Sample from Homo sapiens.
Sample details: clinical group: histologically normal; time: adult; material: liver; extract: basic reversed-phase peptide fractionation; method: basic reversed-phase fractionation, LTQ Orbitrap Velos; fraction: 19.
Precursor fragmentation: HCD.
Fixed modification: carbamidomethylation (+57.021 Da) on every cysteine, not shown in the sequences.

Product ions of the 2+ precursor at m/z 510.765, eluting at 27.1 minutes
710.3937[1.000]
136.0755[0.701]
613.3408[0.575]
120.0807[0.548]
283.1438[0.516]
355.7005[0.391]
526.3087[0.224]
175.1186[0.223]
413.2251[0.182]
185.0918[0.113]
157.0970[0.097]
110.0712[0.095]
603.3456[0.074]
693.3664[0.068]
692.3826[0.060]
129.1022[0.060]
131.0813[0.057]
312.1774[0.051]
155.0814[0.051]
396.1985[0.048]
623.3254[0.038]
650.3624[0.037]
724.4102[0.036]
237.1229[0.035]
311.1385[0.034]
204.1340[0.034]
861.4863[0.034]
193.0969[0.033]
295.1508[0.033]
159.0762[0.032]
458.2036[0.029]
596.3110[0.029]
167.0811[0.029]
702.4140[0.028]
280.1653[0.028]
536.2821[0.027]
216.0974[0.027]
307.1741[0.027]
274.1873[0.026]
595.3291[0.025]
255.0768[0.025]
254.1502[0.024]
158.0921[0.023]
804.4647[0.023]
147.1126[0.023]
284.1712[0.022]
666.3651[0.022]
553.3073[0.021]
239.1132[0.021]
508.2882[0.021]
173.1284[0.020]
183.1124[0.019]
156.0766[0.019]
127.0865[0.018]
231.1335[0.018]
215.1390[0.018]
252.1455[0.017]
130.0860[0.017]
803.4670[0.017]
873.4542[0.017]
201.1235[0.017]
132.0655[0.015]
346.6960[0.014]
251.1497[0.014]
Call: FYPSITHR (99%)
Formula: C48H69N13O12
Theoretical neutral mass: 1019.5189 Da
Intensity explained: 84%
Bonds covered: 7 of 7
From protein: NADH-ubiquinone oxidoreductase chain 5 (MT-ND5, P03915)
Location: 528-535
Neutral mass: 1019.515 Da
Fragment matches:
H immonium: 110.0712
F immonium: 120.0807
Y immonium: 136.0755
int. PS-CO: 157.0970
y1-NH3: 158.0921
int. PS-H2O: 167.0811
int. SI-CO: 173.1284
y1: 175.1186
int. SI-H2O: 183.1124
int. PS: 185.0918
int. SI: 201.1235
int. IT: 215.1390
int. TH: 239.1132
a2: 283.1438
y2-NH3: 295.1508
y5(2+): 307.1741
b2: 311.1385
y2: 312.1774
y6-H2O(2+): 346.6960
y6(2+): 355.7005
y3-NH3: 396.1985
y3: 413.2251
y4: 526.3087
int. PSITH: 536.2821
y5-H2O: 595.3291
y5-NH3: 596.3110
y5: 613.3408
y6-H2O: 692.3826
y6-NH3: 693.3664
y6: 710.3937
y7: 873.4542